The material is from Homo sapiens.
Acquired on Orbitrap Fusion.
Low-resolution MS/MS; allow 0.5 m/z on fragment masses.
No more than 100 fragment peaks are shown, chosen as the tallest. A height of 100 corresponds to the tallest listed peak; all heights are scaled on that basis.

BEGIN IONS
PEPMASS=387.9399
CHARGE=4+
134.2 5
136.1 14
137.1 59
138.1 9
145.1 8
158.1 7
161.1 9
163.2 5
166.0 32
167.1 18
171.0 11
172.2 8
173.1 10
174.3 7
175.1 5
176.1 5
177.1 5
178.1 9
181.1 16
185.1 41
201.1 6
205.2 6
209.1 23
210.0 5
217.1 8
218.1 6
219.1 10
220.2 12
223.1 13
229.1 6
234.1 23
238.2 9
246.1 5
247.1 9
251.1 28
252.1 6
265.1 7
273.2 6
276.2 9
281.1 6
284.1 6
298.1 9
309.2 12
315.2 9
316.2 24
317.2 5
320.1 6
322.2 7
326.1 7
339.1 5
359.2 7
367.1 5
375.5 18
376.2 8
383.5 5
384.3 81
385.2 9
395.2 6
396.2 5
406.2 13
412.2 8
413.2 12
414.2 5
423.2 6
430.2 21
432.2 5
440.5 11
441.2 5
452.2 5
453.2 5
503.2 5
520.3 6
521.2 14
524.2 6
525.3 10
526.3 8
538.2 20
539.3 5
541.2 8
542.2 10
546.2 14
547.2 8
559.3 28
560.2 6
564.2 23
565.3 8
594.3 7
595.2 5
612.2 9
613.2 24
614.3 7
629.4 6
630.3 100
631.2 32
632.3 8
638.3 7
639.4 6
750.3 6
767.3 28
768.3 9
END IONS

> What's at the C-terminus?
It is arginine (R).

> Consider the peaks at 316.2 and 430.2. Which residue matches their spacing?
A difference of 114.0 is observed; it matches asparagine (N), residue mass 114.0.

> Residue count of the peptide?
The peptide has 13 residues.

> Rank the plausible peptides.
K[+8.0142]TANDMIHAENMR[+10.0083] (99%)

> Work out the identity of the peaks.
185.1 y(1), 316.2 y(2), 430.2 y(3), 559.3 y(4), 630.3 y(5), 767.3 y(6), 384.3 y(6)^2, 564.2 y(9)^2, 238.2 b(2), 309.2 b(3), 423.2 b(4), 538.2 b(5), 298.1 y(2)-18, 413.2 y(3)-17, 541.2 y(4)-18, 542.2 y(4)-17, 613.2 y(5)-17, 220.2 b(2)-18, 406.2 b(4)-17, 520.3 b(5)-18, 521.2 b(5)-17, 539.3 b(5) 13C, 614.3 y(5)-17 13C, 631.2 y(5) 13C, 768.3 y(6) 13C

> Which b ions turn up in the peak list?
b2, b3, b4 and b5.

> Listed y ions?
y1, y2, y3, y4, y5, y6 and y9.

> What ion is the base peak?
m/z 630.3 represents y(5), namely the last 5 residues (AENMR), charge 1+.

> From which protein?
Moesin (MSN, P26038), residues 538 to 550.